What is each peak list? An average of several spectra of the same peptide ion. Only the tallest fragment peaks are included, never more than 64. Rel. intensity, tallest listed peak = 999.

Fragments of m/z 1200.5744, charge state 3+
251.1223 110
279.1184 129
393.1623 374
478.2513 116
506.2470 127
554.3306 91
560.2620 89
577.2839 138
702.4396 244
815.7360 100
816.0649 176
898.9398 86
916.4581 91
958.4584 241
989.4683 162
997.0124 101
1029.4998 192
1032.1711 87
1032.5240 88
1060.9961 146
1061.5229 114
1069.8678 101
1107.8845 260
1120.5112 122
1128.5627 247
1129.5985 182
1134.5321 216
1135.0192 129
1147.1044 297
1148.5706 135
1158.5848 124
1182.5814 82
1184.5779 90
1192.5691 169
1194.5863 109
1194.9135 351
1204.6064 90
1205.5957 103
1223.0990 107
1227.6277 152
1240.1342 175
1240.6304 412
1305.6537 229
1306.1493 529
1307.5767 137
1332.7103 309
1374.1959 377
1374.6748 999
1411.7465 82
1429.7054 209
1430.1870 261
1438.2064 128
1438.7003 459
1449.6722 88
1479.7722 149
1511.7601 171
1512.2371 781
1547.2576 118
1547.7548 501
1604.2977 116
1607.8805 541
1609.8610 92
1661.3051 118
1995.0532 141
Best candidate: FMNLAFQHMADTAERLN(+0.98)EFPEQFEPLFGLR, fairly confident / FMNLAFQ(+0.98)HMADTAERLNEFPEQFEPLFGLR, doubtful
The fragments leave the site open.
Mods: deamidation on N17 | Formula: C164H239N41O47S2 | Calculated monoisotopic mass: 3598.7013 Da | Explained intensity: 61% | From protein: Uncharacterized protein YecA (yecA, P0AD05) | Protein positions: 75-104 | Organism: Escherichia coli
Ion assignments for the first candidate: 251.1223 is a2 | 279.1184 is b2 | 393.1623 is b3 | 478.2513 is a4 | 506.2470 is b4 | 560.2620 is b5-NH3 | 577.2839 is b5 | 702.4396 is y6 | 989.4683 is b8 | 997.0124 is y16++ | 1060.9961 is b18++ | 1061.5229 is y17++ | 1069.8678 is y27+++ | 1107.8845 is y28+++ | 1120.5112 is b9 | 1134.5321 is b19++ | 1135.0192 is b19++ 13C | 1194.5863 is p-H2O+++ | 1194.9135 is p-NH3+++ | 1240.6304 is y21++ | 1306.1493 is y22++ | 1332.7103 is y11 | 1374.6748 is y23++ | 1429.7054 is y24-H2O++ | 1430.1870 is y24-NH3++ | 1438.7003 is y24++ | 1449.6722 is b24++ | 1479.7722 is y12 | 1512.2371 is y25++ | 1547.7548 is y26++ | 1604.2977 is y27++ | 1661.3051 is y28++

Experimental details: This one is from Escherichia coli. The peptide ions were fragmented by HCD.